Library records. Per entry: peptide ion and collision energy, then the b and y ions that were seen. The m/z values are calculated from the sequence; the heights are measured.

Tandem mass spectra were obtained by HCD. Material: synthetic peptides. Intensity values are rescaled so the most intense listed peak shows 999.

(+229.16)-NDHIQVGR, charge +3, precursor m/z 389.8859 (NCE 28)
[175.119,150] y1
[230.137,20] y4++
[232.140,120] y2
[286.679,60] y5++
[298.653,579] b3++
[331.209,380] y3
[344.213,40] b1
[355.195,130] b4++
[419.224,130] b5++
[459.267,999] y4
[468.759,20] b6++
[497.269,20] b7++
[572.352,370] y5
[596.299,779] b3
[709.383,60] b4

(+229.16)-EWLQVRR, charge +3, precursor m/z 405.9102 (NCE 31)
[166.114,10] y2++
[175.119,619] y1
[215.648,60] y3++
[279.677,60] y4++
[331.220,130] y2
[336.219,60] y5++
[359.213,460] b1
[429.259,430] y6++
[430.288,100] y3
[521.306,260] b6++
[545.292,999] b2
[558.347,100] y4
[658.376,350] b3
[671.431,40] y5
[786.435,140] b4
[857.510,30] y6
[885.503,50] b5

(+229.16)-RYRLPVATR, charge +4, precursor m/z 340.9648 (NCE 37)
[175.119,604] y1
[193.639,111] b1++
[235.817,210] b3+++
[272.166,37] y5++
[273.511,25] b4+++
[275.171,37] b2++
[276.167,271] y2
[305.862,86] b5+++
[338.885,25] b6+++
[347.204,999] y3
[353.222,123] b3++
[386.271,25] b1
[446.272,333] y4
[458.290,49] b5++
[488.290,62] y8++
[507.824,37] b6++
[543.325,321] y5
[549.335,123] b2
[656.409,37] y6

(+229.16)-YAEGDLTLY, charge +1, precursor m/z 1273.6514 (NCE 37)
[393.234,400] b1
[464.271,240] b2
[593.313,240] b3
[650.335,90] b4
[765.362,999] b5
[878.446,160] b6
[979.493,90] b7
[1092.578,10] b8

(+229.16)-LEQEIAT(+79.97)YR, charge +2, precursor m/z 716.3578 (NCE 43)
[175.119,909] y1
[338.182,480] y2
[343.254,569] b1
[472.297,569] b2
[600.355,519] b3
[729.398,999] b4
[842.482,210] b5
[913.519,70] b6

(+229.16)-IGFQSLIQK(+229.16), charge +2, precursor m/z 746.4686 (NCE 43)
[343.254,899] b1
[376.276,999] y1
[400.276,749] b2
[504.334,849] y2
[547.344,500] b3
[617.418,450] y3
[675.403,519] b4
[730.502,170] y4
[762.435,679] b5
[817.534,250] y5
[875.519,460] b6
[945.593,80] y6
[988.603,200] b7
[1092.661,40] y7
[1116.661,100] b8
[1149.683,190] y8